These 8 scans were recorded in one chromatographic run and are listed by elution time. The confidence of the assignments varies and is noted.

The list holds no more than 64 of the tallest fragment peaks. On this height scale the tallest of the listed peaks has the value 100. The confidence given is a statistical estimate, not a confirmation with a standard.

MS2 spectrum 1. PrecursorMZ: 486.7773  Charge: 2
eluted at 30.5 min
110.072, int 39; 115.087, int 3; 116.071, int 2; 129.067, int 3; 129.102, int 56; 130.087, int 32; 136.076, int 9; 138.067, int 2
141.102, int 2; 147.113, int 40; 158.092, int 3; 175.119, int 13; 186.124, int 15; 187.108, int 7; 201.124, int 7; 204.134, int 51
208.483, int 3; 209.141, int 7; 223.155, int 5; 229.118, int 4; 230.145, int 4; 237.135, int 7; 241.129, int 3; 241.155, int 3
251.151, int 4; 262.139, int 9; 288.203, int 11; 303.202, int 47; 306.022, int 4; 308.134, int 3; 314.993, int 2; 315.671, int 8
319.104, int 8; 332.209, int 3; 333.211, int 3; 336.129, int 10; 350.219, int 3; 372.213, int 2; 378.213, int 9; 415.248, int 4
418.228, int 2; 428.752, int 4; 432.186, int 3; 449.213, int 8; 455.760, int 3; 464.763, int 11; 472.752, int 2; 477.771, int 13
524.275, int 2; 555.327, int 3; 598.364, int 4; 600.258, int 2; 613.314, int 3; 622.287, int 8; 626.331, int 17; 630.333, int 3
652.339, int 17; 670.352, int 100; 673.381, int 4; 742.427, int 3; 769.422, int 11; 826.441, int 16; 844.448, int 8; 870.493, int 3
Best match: [Acetyl]-TRLAADVGK, 0.85
Formula: C41H73N13O14; Intensity explained: 60%; Observed mass: 971.540 Da
Annotated peaks:
110.072, int 39 ?; 115.087, int 3 ?; 116.071, int 2 a_1; 129.067, int 3 ?; 129.102, int 56 y_1-H2O; 130.087, int 32 y_1-NH3; 136.076, int 9 ?; 138.067, int 2 ?
141.102, int 2 ?; 147.113, int 40 y_1; 158.092, int 3 ?; 175.119, int 13 ?; 186.124, int 15 y_2-H2O; 187.108, int 7 y_2-NH3; 201.124, int 7 ?; 204.134, int 51 y_2
208.483, int 3 ?; 209.141, int 7 ?; 223.155, int 5 ?; 229.118, int 4 ?; 230.145, int 4 ?; 237.135, int 7 ?; 241.129, int 3 ?; 241.155, int 3 ?
251.151, int 4 ?; 262.139, int 9 ?; 288.203, int 11 ?; 303.202, int 47 y_3; 306.022, int 4 ?; 308.134, int 3 ?; 314.993, int 2 ?; 315.671, int 8 ?
319.104, int 8 ?; 332.209, int 3 ?; 333.211, int 3 ?; 336.129, int 10 ?; 350.219, int 3 ?; 372.213, int 2 ?; 378.213, int 9 ?; 415.248, int 4 y_8++
418.228, int 2 y_4; 428.752, int 4 ?; 432.186, int 3 ?; 449.213, int 8 ?; 455.760, int 3 ?; 464.763, int 11 ?; 472.752, int 2 ?; 477.771, int 13 precursor-H2O++
524.275, int 2 ?; 555.327, int 3 b_5; 598.364, int 4 ?; 600.258, int 2 ?; 613.314, int 3 ?; 622.287, int 8 ?; 626.331, int 17 ?; 630.333, int 3 ?
652.339, int 17 b_6-H2O; 670.352, int 100 b_6; 673.381, int 4 y_7; 742.427, int 3 ?; 769.422, int 11 b_7; 826.441, int 16 b_8; 844.448, int 8 ?; 870.493, int 3 ?

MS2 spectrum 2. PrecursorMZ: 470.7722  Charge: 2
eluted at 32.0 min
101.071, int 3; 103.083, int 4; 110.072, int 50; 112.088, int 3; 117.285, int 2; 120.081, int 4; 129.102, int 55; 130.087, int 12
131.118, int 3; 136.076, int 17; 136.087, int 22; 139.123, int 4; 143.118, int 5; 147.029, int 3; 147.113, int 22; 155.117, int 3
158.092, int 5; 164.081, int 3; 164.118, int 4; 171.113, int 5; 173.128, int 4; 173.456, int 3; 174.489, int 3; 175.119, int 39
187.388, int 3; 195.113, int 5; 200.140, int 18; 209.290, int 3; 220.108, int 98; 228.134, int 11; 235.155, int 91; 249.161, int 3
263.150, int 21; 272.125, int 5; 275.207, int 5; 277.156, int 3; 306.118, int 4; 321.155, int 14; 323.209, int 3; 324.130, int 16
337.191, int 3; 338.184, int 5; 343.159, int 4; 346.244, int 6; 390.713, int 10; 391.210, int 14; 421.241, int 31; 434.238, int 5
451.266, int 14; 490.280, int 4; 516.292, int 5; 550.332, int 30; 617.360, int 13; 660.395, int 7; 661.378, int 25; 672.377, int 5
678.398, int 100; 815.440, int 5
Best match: [Delta:H(2)C(2)]-VHQVLYR, 0.85
Intensity explained: 55%; Observed mass: 939.530 Da
Annotated peaks:
101.071, int 3 immonium Q; 103.083, int 4 ?; 110.072, int 50 immonium H; 112.088, int 3 immonium R-NH3; 117.285, int 2 ?; 120.081, int 4 ?; 129.102, int 55 ?; 130.087, int 12 ?
131.118, int 3 ?; 136.076, int 17 immonium Y; 136.087, int 22 ?; 139.123, int 4 ?; 143.118, int 5 ?; 147.029, int 3 ?; 147.113, int 22 ?; 155.117, int 3 ?
158.092, int 5 y_1-NH3; 164.081, int 3 ?; 164.118, int 4 ?; 171.113, int 5 ?; 173.128, int 4 ?; 173.456, int 3 ?; 174.489, int 3 ?; 175.119, int 39 y_1
187.388, int 3 ?; 195.113, int 5 ?; 200.140, int 18 int. QV-CO; 209.290, int 3 ?; 220.108, int 98 ?; 228.134, int 11 int. QV; 235.155, int 91 a_2; 249.161, int 3 int. LY-CO
263.150, int 21 b_2; 272.125, int 5 ?; 275.207, int 5 ?; 277.156, int 3 int. LY; 306.118, int 4 ?; 321.155, int 14 y_2-NH3; 323.209, int 3 ?; 324.130, int 16 ?
337.191, int 3 ?; 338.184, int 5 y_2; 343.159, int 4 ?; 346.244, int 6 ?; 390.713, int 10 ?; 391.210, int 14 b_3; 421.241, int 31 ?; 434.238, int 5 y_3-NH3
451.266, int 14 y_3; 490.280, int 4 b_4; 516.292, int 5 ?; 550.332, int 30 y_4; 617.360, int 13 ?; 660.395, int 7 ?; 661.378, int 25 y_5-NH3; 672.377, int 5 ?
678.398, int 100 y_5; 815.440, int 5 y_6

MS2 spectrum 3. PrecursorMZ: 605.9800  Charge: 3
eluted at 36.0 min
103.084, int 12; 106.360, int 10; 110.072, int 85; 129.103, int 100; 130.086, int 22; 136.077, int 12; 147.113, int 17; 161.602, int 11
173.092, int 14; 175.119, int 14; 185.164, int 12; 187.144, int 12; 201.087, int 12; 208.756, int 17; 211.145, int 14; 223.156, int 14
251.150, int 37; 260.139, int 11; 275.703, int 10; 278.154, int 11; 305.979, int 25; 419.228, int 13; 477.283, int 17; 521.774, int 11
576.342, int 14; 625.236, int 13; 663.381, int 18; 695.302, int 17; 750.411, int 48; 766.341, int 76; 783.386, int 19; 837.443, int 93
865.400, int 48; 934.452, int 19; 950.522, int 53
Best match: LHEDAEAVLSSSVSSKR selected as M+1, 0.99
Formula: C75H127N23O29; Intensity explained: 62%; Observed mass: 1814.918 Da (M+1 peak)
Annotated peaks:
103.084, int 12 ?; 106.360, int 10 ?; 110.072, int 85 immonium H; 129.103, int 100 ?; 130.086, int 22 ?; 136.077, int 12 ?; 147.113, int 17 ?; 161.602, int 11 ?
173.092, int 14 int. AE-CO; 175.119, int 14 y_1; 185.164, int 12 ?; 187.144, int 12 ?; 201.087, int 12 int. AE; 208.756, int 17 ?; 211.145, int 14 ?; 223.156, int 14 a_2
251.150, int 37 b_2; 260.139, int 11 ?; 275.703, int 10 ?; 278.154, int 11 ?; 305.979, int 25 ?; 419.228, int 13 y_8++; 477.283, int 17 y_4; 521.774, int 11 ?
576.342, int 14 y_5; 625.236, int 13 ?; 663.381, int 18 y_6; 695.302, int 17 b_6; 750.411, int 48 y_7; 766.341, int 76 b_7; 783.386, int 19 ?; 837.443, int 93 y_8
865.400, int 48 b_8; 934.452, int 19 ?; 950.522, int 53 y_9

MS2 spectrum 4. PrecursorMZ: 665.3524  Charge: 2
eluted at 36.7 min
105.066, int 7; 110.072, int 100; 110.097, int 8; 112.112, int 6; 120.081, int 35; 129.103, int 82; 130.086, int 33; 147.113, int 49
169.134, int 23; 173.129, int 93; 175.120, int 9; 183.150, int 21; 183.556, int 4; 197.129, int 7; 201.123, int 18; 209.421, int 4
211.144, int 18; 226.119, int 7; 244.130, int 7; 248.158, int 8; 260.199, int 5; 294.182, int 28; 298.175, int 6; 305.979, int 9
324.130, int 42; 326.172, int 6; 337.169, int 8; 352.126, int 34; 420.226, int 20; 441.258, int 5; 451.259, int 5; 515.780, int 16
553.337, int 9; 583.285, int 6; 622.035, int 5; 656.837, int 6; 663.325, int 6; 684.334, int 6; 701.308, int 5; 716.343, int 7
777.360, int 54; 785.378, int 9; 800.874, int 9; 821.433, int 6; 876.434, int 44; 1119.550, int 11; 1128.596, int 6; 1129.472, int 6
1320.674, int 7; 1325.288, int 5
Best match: [Delta:H(2)C(2)]-LADKVNSSWQR, 0.80
Observed mass: 1328.690 Da
Annotated peaks:
105.066, int 7 ?; 110.072, int 100 ?; 110.097, int 8 ?; 112.112, int 6 a_1; 120.081, int 35 ?; 129.103, int 82 ?; 130.086, int 33 ?; 147.113, int 49 ?
169.134, int 23 ?; 173.129, int 93 ?; 175.120, int 9 y_1; 183.150, int 21 a_2; 183.556, int 4 ?; 197.129, int 7 ?; 201.123, int 18 ?; 209.421, int 4 ?
211.144, int 18 b_2; 226.119, int 7 ?; 244.130, int 7 ?; 248.158, int 8 ?; 260.199, int 5 ?; 294.182, int 28 ?; 298.175, int 6 a_3; 305.979, int 9 ?
324.130, int 42 ?; 326.172, int 6 b_3; 337.169, int 8 ?; 352.126, int 34 ?; 420.226, int 20 ?; 441.258, int 5 ?; 451.259, int 5 ?; 515.780, int 16 ?
553.337, int 9 b_5; 583.285, int 6 ?; 622.035, int 5 ?; 656.837, int 6 precursor-NH3++; 663.325, int 6 y_5; 684.334, int 6 ?; 701.308, int 5 ?; 716.343, int 7 ?
777.360, int 54 y_6; 785.378, int 9 ?; 800.874, int 9 ?; 821.433, int 6 ?; 876.434, int 44 y_7; 1119.550, int 11 y_9; 1128.596, int 6 ?; 1129.472, int 6 ?
1320.674, int 7 ?; 1325.288, int 5 ?

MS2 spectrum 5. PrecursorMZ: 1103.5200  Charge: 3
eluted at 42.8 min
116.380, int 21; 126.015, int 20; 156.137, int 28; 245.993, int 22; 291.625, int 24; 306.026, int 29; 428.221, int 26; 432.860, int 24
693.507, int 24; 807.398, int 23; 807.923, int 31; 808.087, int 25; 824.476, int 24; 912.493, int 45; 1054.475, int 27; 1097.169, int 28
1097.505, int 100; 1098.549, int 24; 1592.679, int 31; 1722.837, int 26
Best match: RGVDVSQVAWQSKGDTPSSC[Carbamidomethyl]C[Carbamidomethyl]IINNSNGNR selected as M+2, 0.55
Observed mass: 3307.538 Da (M+2 peak)
Annotated peaks:
116.380, int 21 ?; 126.015, int 20 ?; 156.137, int 28 ?; 245.993, int 22 ?; 291.625, int 24 ?; 306.026, int 29 ?; 428.221, int 26 b_4; 432.860, int 24 ?
693.507, int 24 ?; 807.398, int 23 b_15++; 807.923, int 31 ?; 808.087, int 25 ?; 824.476, int 24 ?; 912.493, int 45 ?; 1054.475, int 27 ?; 1097.169, int 28 precursor-NH3+++
1097.505, int 100 precursor-NH3+++ 13C; 1098.549, int 24 b_10; 1592.679, int 31 y_14; 1722.837, int 26 ?

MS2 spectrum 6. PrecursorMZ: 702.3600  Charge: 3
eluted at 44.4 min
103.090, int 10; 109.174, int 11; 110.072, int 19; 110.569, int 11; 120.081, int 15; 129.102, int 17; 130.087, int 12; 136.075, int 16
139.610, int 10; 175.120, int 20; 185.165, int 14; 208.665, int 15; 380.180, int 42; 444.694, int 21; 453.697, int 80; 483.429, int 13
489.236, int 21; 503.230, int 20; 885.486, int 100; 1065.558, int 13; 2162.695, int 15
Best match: RASYGHSM[Oxidation]VVDPWGTVVAR selected as M+1, 0.90
Formula: C92H142N28O27S; Intensity explained: 64%; Observed mass: 2104.058 Da (M+1 peak)
Annotated peaks:
103.090, int 10 ?; 109.174, int 11 ?; 110.072, int 19 immonium H; 110.569, int 11 ?; 120.081, int 15 ?; 129.102, int 17 ?; 130.087, int 12 ?; 136.075, int 16 immonium Y
139.610, int 10 ?; 175.120, int 20 y_1; 185.165, int 14 ?; 208.665, int 15 ?; 380.180, int 42 b_7++; 444.694, int 21 b_8-H2O++; 453.697, int 80 b_8++; 483.429, int 13 ?
489.236, int 21 ?; 503.230, int 20 b_9++; 885.486, int 100 y_8; 1065.558, int 13 ?; 2162.695, int 15 ?

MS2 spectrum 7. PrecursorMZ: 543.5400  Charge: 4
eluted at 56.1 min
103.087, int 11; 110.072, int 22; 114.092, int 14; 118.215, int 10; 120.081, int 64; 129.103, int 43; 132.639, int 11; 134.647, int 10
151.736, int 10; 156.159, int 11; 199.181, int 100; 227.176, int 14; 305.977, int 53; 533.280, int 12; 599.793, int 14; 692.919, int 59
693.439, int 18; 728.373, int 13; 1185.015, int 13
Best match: LIIDFLASVHNTDNNKKLD selected as M+1, 0.55
Observed mass: 2170.131 Da (M+1 peak)
Annotated peaks:
103.087, int 11 ?; 110.072, int 22 immonium H; 114.092, int 14 ?; 118.215, int 10 ?; 120.081, int 64 immonium F; 129.103, int 43 ?; 132.639, int 11 ?; 134.647, int 10 ?
151.736, int 10 ?; 156.159, int 11 ?; 199.181, int 100 a_2; 227.176, int 14 b_2; 305.977, int 53 ?; 533.280, int 12 ?; 599.793, int 14 y_10++; 692.919, int 59 ?
693.439, int 18 ?; 728.373, int 13 y_13++; 1185.015, int 13 ?

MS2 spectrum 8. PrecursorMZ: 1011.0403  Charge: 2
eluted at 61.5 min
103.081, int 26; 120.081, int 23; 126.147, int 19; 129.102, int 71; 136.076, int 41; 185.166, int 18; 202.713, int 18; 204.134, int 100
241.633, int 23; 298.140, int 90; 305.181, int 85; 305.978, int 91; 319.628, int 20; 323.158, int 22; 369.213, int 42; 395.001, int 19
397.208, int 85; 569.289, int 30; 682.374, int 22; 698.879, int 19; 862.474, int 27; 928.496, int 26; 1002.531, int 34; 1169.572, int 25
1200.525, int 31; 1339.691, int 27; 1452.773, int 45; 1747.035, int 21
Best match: [Delta:H(2)C(2)]-VGDVVEFRGPSGLLTYTGK, 0.85
Intensity explained: 72%; Observed mass: 2020.066 Da
Annotated peaks:
103.081, int 26 ?; 120.081, int 23 immonium F; 126.147, int 19 ?; 129.102, int 71 y_1-H2O; 136.076, int 41 immonium Y; 185.166, int 18 ?; 202.713, int 18 ?; 204.134, int 100 y_2
241.633, int 23 ?; 298.140, int 90 b_3; 305.181, int 85 y_3; 305.978, int 91 ?; 319.628, int 20 ?; 323.158, int 22 ?; 369.213, int 42 a_4; 395.001, int 19 ?
397.208, int 85 b_4; 569.289, int 30 y_5; 682.374, int 22 y_6; 698.879, int 19 y_13++; 862.474, int 27 y_16++; 928.496, int 26 b_8; 1002.531, int 34 precursor-NH3++; 1169.572, int 25 b_11
1200.525, int 31 ?; 1339.691, int 27 b_13; 1452.773, int 45 b_14; 1747.035, int 21 ?

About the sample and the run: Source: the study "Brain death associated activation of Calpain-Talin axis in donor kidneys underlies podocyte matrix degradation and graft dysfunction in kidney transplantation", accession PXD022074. Origin (species): Homo sapiens. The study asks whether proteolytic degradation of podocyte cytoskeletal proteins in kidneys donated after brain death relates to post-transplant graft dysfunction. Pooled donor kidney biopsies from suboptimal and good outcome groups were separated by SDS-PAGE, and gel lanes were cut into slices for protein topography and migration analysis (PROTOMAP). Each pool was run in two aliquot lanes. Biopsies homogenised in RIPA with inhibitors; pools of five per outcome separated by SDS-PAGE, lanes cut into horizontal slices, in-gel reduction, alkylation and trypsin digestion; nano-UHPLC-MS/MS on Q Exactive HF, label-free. Protein cleavage by trypsin. The spectra were recorded on Q Exactive HF.